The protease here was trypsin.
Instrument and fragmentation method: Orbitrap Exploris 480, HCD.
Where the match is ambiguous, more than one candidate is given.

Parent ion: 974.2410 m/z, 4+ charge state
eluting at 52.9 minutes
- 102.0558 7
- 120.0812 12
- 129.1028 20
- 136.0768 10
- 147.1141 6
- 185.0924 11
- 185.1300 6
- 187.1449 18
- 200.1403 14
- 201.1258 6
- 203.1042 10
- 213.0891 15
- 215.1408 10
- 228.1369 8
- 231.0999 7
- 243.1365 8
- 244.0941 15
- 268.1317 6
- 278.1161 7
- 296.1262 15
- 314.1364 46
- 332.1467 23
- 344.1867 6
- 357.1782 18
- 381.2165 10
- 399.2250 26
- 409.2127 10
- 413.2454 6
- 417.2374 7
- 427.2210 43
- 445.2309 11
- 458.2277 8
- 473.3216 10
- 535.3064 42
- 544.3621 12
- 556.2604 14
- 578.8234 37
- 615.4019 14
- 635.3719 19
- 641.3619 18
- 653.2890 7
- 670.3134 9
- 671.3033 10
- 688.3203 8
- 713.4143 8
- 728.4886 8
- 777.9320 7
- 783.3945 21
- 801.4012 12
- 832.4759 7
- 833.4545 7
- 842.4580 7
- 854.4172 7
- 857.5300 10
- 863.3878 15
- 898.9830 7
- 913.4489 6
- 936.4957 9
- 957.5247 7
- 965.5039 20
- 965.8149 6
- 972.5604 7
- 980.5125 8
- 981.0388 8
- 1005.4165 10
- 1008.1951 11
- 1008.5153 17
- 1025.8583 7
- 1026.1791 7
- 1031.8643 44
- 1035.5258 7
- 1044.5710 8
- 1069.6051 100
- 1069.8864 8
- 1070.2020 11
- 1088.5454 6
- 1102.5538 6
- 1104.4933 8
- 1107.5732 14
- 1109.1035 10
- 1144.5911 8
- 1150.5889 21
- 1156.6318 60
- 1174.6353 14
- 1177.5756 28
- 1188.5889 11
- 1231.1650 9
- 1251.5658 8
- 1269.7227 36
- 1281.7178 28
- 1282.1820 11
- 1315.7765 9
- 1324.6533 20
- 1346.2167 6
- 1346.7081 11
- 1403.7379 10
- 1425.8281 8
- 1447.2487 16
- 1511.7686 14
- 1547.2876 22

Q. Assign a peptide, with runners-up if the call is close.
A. ETTIENIAESDETLMEKYLEEGVLSPDELAAGLRK
Match confidence: firm
Alternatives: none

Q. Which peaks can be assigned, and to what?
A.
102.0558: a1
129.1028: y1-18
136.0768: imm(Y)
147.1141: y1
185.0924: internal-SP
185.1300: internal-IA
187.1449: internal-TI-28
200.1403: y3-17^2
201.1258: internal-LS
203.1042: a2
213.0891: b2-18
215.1408: internal-TI
228.1369: internal-NI
231.0999: b2
243.1365: internal-IE
244.0941: internal-EN
314.1364: b3-18
332.1467: b3
344.1867: internal-TIE
357.1782: internal-IEN
399.2250: internal-EGVL
417.2374: a4
427.2210: b4-18
445.2309: b4
458.2277: internal-TIEN
473.3216: y4
535.3064: y10^2
544.3621: y5
556.2604: b5-18
578.8234: y11^2
615.4019: y6
635.3719: y12^2
670.3134: b6-18
671.3033: b6-17
688.3203: b6
713.4143: y14^2
728.4886: y7
777.9320: y15^2
783.3945: b7-18
801.4012: b7
833.4545: y16-18^2
842.4580: y16^2
854.4172: b8-18
857.5300: y8
898.9830: y17^2
972.5604: y9
980.5125: y18^2
1008.1951: y27^3
1031.8643: y28^3
1044.5710: y19^2
1069.6051: y10
1107.5732: y30^3
1109.1035: y20^2
1150.5889: y31^3
1156.6318: y11
1174.6353: y21^2
1231.1650: y22^2
1269.7227: y12
1346.2167: y24^2
1346.7081: y24^2+i
1403.7379: y25^2
1425.8281: y14
1447.2487: y26^2
1511.7686: y27^2
1547.2876: y28^2

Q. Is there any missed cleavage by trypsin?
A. Cleavage was missed after K17 and R34, for a total of 2.

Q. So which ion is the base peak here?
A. That peak, m/z 1069.6051, is y10: the last 10 residues (PDELAAGLRK), charge 1+.

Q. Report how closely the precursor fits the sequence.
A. theoretical_mz=974.2358; error=+5.4 ppm.

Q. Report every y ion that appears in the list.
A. y1, y4, y5, y6, y7, y8, y9, y10, y11, y12, y14, y15, y16, y17, y18, y19, y20, y21, y22, y24, y25, y26, y27, y28, y30 and y31.